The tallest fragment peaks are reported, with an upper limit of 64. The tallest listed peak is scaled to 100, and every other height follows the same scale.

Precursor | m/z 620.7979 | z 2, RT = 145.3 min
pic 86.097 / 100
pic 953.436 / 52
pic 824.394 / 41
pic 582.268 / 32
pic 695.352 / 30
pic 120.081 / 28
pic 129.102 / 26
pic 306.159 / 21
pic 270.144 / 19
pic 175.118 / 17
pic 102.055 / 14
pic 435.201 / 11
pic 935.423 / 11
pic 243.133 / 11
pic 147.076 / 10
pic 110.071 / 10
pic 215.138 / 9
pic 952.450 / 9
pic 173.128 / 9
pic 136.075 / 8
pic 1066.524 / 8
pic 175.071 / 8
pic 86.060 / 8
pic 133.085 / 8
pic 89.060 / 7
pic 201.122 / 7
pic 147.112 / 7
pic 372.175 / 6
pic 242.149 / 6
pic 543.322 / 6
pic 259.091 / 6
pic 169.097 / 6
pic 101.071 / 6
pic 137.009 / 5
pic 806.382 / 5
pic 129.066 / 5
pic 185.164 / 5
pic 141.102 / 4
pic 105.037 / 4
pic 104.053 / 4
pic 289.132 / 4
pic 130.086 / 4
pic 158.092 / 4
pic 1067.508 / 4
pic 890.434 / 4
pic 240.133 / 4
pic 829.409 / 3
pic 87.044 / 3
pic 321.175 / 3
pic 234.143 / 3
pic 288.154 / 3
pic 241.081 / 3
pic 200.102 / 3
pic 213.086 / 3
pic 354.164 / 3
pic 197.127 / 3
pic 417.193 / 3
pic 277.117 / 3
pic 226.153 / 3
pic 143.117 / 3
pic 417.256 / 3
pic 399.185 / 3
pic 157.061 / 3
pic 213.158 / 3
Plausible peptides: {"SSIQ[+0.9840]ELFEMR": "fairly confident"}
Theoretical neutral mass: 1239.5805 Da | Precursor error: +0.6 ppm | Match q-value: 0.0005 | Precursor neutral mass: 1239.581 Da | Stretches of unproven order: none
Fragment annotation:
86.097 L/I immonium
953.436 y7
824.394 y6
582.268 y4
695.352 y5
120.081 F immonium
306.159 y2
270.144 b3-18
175.118 y1
102.055 E immonium
435.201 y3
935.423 b8
243.133 int. IQ[+0.9840]
147.076 a2
215.138 int. IQ[+0.9840]-28
173.128 int. SI-28
1066.524 y8
175.071 b2
201.122 int. SI
372.175 int. IQ[+0.9840]E
259.091 int. Q[+0.9840]E
806.382 b7
104.053 M immonium
289.132 y2-17
158.092 y1-17
288.154 b3
241.081 int. Q[+0.9840]E-18
354.164 int. IQ[+0.9840]E-18
417.193 b4
277.117 int. FE
399.185 b4-18
157.061 b2-18

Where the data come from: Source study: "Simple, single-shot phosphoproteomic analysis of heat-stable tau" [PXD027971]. Species listed for the study: Macaca mulatta and Rattus norvegicus. Conditions of this sample: material: dorsolateral prefrontal cortex; time: 25.3 years of age; age group: aged; extract: heat-stable fraction, total lysate (unenriched). Peptides were generated by digestion with trypsin. Instrument used: Q Exactive.